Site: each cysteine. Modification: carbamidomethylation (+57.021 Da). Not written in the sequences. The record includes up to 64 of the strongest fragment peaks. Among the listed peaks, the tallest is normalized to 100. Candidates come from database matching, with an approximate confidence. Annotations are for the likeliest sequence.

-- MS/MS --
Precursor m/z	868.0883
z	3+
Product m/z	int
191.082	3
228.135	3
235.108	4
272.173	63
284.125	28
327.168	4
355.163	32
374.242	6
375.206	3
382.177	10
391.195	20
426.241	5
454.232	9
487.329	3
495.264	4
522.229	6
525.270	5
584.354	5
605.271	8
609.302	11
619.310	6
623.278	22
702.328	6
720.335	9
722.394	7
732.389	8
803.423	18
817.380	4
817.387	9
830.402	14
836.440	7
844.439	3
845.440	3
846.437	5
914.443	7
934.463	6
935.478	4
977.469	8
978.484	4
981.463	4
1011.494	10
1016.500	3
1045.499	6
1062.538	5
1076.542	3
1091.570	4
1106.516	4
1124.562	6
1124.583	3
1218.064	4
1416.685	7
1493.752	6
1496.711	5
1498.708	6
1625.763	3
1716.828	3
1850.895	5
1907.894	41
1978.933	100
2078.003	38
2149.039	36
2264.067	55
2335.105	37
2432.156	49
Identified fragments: [(391.195, "y3+"), (619.310, "y5+"), (732.389, "y6+"), (803.423, "y7+"), (934.463, "y8+"), (1062.538, "y9+"), (1416.685, "y12+"), (1850.895, "y15+"), (1907.894, "y16+"), (1978.933, "y17+"), (2078.003, "y18+"), (2149.039, "y19+"), (2264.067, "y20+"), (2335.105, "y21+"), (2432.156, "y22+"), (454.232, "b5+"), (525.270, "b6+"), (1045.499, "y9-NH3+"), (981.463, "y17-NH3++"), (228.135, "internal-VAG"), (284.125, "internal-PAD"), (355.163, "internal-PEQ")]
Likeliest peptide: AVPADAVAGDRYPEQQMALLDSER
Match probability: 0.99
Explained intensity: 63%; Bond coverage: 15 of 23; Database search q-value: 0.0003; Species: Streptomyces rimosus

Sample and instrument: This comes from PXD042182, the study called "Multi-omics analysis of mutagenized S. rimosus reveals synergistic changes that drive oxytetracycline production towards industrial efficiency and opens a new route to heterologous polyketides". Sample species: Streptomyces rimosus subsp. rimosus. Conditions of this sample: material: cells. Digest: trypsin. Acquired on Q Exactive HF. Charge deconvolution was applied to those fragments whose charge was readable.